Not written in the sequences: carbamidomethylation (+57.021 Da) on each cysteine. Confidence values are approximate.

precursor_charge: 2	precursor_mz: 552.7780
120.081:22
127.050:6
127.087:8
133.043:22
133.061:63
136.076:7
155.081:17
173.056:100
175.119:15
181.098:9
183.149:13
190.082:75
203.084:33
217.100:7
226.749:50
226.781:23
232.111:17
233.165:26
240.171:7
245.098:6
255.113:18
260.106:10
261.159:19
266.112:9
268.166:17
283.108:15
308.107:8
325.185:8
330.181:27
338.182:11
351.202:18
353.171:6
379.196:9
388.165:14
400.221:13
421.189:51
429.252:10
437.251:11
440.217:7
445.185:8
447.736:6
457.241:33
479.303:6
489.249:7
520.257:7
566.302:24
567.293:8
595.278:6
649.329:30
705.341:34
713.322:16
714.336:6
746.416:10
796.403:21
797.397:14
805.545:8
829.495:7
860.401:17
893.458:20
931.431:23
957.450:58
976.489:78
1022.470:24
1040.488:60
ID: LFCVQGPIGN [near certain]
Modifications: only the fixed ones
Molecular formula: C49H77N13O14S
Monoisotopic mass: 1103.5434 Da
Error: -1.7 ppm
Share of listed intensity explained: 39%
Backbone bonds with an ion: 7 of 9
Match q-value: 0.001
Observed mass: 1103.541 Da
Order not fixed by the main ion series: L1-F2, P7-I8
Assigned peaks:
  120.081 imm F
  133.043 imm C(cam)
  133.061 y1
  173.056 y2-NH3
  190.082 y2
  233.165 a2
  261.159 b2
  268.166 int GPI
  325.185 int GPIG
  388.165 int CVQ
  400.221 y4
  421.189 b3
  440.217 y5-NH3
  445.185 int CVQG
  457.241 y5
  520.257 b4
  705.341 b6

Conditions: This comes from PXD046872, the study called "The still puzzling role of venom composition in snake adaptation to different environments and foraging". The sample: material: venom (pooled per species); extract: in-solution tryptic digest (FASP); setting: wild-caught, Amazon rainforest. The protease used was trypsin. The mass spectrometer used for acquisition was Orbitrap Exploris 480.